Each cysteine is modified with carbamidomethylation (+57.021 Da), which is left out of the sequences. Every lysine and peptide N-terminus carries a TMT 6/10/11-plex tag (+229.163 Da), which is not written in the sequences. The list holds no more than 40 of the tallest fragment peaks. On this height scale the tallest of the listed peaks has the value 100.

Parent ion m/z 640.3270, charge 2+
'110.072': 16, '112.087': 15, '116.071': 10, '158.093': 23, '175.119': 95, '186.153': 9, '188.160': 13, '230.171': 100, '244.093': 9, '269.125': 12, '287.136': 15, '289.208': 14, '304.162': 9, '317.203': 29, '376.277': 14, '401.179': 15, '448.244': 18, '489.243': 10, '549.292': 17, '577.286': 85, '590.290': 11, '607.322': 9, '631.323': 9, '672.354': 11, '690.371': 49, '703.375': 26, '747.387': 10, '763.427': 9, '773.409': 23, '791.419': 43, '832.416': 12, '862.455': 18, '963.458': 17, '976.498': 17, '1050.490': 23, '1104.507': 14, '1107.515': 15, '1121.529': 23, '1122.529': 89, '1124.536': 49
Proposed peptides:
1. SMELTANER | 99%
Modified residues: only the fixed ones; Elemental formula: C49[13C]4H91N14[15N]O19S; Calculated mass: 1278.6441 Da; Precursor mass error: -3.6 ppm; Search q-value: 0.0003; Species: Saccharomyces cerevisiae; Precursor neutral mass: 1278.639 Da
Matched peaks: 112.087 is R-NH3 immonium, 158.093 is y1-NH3, 175.119 is y1, 230.171 is whole tag, 244.093 is int(NE), 287.136 is y2-NH3, 289.208 is a1, 304.162 is y2, 317.203 is b1, 401.179 is y3-NH3, 448.244 is b2, 489.243 is y4, 549.292 is a3, 577.286 is b3, 590.290 is y5, 631.323 is parent-H2O 2+, 672.354 is b4-H2O, 690.371 is b4, 703.375 is y6, 763.427 is a5, 773.409 is b5-H2O, 791.419 is b5, 832.416 is y7, 862.455 is b6, 963.458 is y8, 976.498 is b7

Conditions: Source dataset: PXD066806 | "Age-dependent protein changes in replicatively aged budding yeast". Source organism: Saccharomyces cerevisiae. Sample conditions: strain: BY4743 (diploid); material: isolated nuclei. The proteins were cleaved with trypsin. Spectra were acquired on Q Exactive.